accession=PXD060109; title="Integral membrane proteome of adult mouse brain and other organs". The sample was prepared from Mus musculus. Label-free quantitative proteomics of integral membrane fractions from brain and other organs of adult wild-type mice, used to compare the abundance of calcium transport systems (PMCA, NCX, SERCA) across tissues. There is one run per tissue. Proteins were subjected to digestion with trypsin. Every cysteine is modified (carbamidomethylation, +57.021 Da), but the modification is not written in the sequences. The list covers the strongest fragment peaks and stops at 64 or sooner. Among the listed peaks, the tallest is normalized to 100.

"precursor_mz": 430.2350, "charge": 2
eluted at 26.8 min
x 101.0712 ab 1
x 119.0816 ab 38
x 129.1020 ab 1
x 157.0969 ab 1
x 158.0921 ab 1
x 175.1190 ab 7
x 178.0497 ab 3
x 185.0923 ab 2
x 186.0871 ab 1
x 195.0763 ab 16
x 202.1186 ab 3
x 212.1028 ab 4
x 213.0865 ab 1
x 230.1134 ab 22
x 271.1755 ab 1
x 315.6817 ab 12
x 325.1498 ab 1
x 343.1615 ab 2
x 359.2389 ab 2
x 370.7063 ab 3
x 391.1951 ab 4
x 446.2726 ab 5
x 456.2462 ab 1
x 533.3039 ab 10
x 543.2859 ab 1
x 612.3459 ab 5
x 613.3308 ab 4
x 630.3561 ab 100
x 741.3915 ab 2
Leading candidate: TQPSSALR, confident
Calculated mass: 858.4559 Da
Share of listed intensity explained: 75%
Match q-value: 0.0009
Precursor neutral mass: 858.455 Da
Order not shown by the fragments: T1-Q2, A6-L7
Ion assignments: y6 at 630.3561; b2 at 230.1134; y6^2 at 315.6817; y5 at 533.3039; y1 at 175.1190; y6-H2O at 612.3459; y4 at 446.2726; y6-NH3 at 613.3308; b2-H2O at 212.1028; a2 at 202.1186; y7-H2O^2 at 370.7063; y7-NH3 at 741.3915; int. PSSA at 343.1615; int. PS at 185.0923; y3 at 359.2389; b2-NH3 at 213.0865; y2-NH3 at 271.1755; y1-NH3 at 158.0921; int. PSSAL at 456.2462; imm. Q at 101.0712; int. PS-CO at 157.0969